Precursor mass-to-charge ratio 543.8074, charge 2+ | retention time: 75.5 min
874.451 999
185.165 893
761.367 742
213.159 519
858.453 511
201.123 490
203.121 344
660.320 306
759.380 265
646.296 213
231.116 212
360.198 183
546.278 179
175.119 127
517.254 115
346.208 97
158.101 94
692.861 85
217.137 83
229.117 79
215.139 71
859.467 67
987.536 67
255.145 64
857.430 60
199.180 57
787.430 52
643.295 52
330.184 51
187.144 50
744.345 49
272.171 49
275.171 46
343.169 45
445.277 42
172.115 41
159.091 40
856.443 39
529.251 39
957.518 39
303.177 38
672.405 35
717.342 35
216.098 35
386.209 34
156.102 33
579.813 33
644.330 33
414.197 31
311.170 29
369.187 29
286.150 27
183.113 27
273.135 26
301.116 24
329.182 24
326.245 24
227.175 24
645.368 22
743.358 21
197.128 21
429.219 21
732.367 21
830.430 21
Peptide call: VIITNWGGAR - confident
Mods: none
Monoisotopic mass: 1085.5982 Da
Intensity explained: 58%
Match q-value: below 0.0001
Protein: Efflux transporter, RND family, MFP subunit (SPO1497, Q5LTB7)
Protein positions: 274-283
Organism: Ruegeria pomeroyi
Measured neutral mass: 1085.600 Da
Order taken from the database: G8-A9
Fragment assignments: 175.119 (y(1)), 303.177 (y(3)), 360.198 (y(4)), 546.278 (y(5)), 660.320 (y(6)), 761.367 (y(7)), 874.451 (y(8)), 987.536 (y(9)), 213.159 (b(2)), 326.245 (b(3)), 286.150 (y(3)-NH3), 343.169 (y(4)-NH3), 529.251 (y(5)-NH3), 643.295 (y(6)-NH3), 743.358 (y(7)-H2O), 744.345 (y(7)-NH3), 856.443 (y(8)-H2O), 857.430 (y(8)-NH3), 429.219 (y(8)-NH3²⁺), 185.165 (a(2)), 187.144 (int IT-CO), 197.128 (int IT-H2O), 199.180 (int II-CO), 215.139 (int IT), 216.098 (int TN), 227.175 (int II), 311.170 (int ITN-H2O), 329.182 (int ITN), 159.091 (immonium W)
Looks chimeric with: MVVIEMNPR (2+, m/z 544.78): 231.116 (b(2)), 272.171 (y(2)), 330.184 (b(3)), 517.254 (y(4)), 646.296 (y(5)), 759.380 (y(6)), 858.453 (y(7)), 957.518 (y(8))

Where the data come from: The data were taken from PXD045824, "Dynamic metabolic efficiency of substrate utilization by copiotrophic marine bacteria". Species listed for the study: Alteromonas macleodii and Ruegeria pomeroyi DSS-3. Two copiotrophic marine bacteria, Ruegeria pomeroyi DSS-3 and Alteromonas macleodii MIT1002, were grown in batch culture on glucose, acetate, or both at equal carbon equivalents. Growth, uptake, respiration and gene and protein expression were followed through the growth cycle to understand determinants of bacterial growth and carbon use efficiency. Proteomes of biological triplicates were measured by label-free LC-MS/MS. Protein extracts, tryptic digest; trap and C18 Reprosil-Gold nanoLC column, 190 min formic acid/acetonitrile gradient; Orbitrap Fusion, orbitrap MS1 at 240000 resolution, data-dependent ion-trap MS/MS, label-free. Experimental condition: strain: DSS-3; material: cells; medium: acetate. Proteins were cut into peptides with trypsin. Acquisition instrument: Orbitrap Fusion.